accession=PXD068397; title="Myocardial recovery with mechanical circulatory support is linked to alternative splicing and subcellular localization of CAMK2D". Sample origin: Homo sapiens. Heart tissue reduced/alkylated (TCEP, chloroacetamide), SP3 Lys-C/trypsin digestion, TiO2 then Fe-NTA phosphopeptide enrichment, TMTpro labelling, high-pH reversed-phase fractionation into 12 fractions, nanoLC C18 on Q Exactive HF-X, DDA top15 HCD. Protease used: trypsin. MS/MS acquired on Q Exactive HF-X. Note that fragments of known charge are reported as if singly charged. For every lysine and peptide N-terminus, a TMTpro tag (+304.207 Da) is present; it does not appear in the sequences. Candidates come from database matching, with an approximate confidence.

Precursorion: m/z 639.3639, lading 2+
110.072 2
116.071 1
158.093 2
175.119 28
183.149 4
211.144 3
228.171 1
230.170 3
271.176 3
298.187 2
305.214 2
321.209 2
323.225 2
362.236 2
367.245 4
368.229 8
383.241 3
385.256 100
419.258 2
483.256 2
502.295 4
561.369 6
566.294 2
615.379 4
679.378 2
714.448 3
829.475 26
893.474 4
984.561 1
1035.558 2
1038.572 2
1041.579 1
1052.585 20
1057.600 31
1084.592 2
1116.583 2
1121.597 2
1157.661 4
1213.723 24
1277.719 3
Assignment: GGM(ox)IVDPLR (99%)
Mods: oxidation on M3
Calculated mass: 1276.7134 Da
Intensity explained: 64%
From protein: Proteasome inhibitor PI31 subunit (PSMF1, Q92530)
Residues: 206-214
Observed mass: 1276.713 Da
Order taken from the database: V5-D6, P7-L8
Annotation: 385.256 [y3+], 175.119 [y1+], 829.475 [b6-CH4SO+], 368.229 [y3-NH3+], 367.245 [y3-H2O+], 615.379 [b4-CH4SO+], 183.149 [internal PL-CO], 893.474 [b6+], 502.295 [b3-CH4SO+], 211.144 [internal PL], 1277.719 [p+], 714.448 [b5-CH4SO+], 271.176 [y2-NH3+], 566.294 [b3+], 158.093 [y1-NH3+], 305.214 [whole tag], 419.258 [b2+], 483.256 [y4-NH3+], 679.378 [b4+], 362.236 [b1+]